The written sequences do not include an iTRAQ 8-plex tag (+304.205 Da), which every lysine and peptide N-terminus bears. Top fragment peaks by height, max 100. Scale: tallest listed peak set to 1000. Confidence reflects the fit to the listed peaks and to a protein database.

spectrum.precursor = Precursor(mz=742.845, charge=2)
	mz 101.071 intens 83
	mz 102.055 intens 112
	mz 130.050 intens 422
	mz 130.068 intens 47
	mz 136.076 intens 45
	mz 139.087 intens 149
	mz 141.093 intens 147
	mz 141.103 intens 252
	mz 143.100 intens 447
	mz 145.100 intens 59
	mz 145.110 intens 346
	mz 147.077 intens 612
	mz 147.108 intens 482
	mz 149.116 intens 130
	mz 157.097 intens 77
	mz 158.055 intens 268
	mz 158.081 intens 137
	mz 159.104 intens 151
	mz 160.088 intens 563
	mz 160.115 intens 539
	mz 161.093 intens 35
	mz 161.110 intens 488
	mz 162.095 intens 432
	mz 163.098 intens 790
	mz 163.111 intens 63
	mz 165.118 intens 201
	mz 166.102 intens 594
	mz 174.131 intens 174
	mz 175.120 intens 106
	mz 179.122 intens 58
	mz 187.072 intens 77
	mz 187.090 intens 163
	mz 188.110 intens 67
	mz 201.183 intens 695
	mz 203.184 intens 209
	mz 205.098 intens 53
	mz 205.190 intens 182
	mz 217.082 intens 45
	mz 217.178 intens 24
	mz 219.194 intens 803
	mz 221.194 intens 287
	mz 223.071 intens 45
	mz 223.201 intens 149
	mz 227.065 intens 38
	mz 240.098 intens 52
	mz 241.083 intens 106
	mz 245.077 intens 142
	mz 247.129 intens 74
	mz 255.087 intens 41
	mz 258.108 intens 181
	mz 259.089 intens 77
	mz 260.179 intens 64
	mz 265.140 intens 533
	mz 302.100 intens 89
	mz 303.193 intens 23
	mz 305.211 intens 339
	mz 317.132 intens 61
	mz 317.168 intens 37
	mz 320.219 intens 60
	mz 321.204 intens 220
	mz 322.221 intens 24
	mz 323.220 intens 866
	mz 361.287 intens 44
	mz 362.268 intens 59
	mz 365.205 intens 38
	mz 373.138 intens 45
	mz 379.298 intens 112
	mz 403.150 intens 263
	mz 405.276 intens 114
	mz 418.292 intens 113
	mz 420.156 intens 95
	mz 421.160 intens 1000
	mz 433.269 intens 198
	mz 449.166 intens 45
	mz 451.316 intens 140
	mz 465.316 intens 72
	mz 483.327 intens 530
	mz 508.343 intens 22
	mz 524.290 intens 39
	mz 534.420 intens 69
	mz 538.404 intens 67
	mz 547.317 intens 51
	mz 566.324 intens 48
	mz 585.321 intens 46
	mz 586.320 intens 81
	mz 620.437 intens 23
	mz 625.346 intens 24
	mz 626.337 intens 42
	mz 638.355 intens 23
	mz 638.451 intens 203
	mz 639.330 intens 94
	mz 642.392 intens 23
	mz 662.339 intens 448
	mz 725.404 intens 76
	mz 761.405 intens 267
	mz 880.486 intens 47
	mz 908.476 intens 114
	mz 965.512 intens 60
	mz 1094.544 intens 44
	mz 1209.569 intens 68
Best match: QNDVFGEDEQ
How sure: 0.90
Molecular formula: C55[13C]7H93N16[15N]O25
Backbone bonds with an ion: 9 of 9
Measured neutral mass: 1483.675 Da
Stretches of unproven order: none
Annotation:
147.077: y1
662.339: b3
130.050: y1-NH3
305.211: cleaved tag
761.405: b4
433.269: b1
258.108: y2-H2O
908.476: b5
405.276: a1
102.055: immonium E
101.071: immonium Q
259.089: y2-NH3
1209.569: b8
965.512: b6
547.317: b2
880.486: a5
373.138: y3-H2O
1094.544: b7

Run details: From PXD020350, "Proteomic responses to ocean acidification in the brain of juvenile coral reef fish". Sample origin: Acanthochromis polyacanthus. The sample: material: whole brain; time: juvenile, 5 weeks old; extract: protein, tryptic peptides, SCX fractionated; mixed channels: control and elevated CO2 (short-term, long-term, inter-generational) for sensitive and tolerant parental phenotypes. For digestion, trypsin was used. Recorded on Q Exactive HF.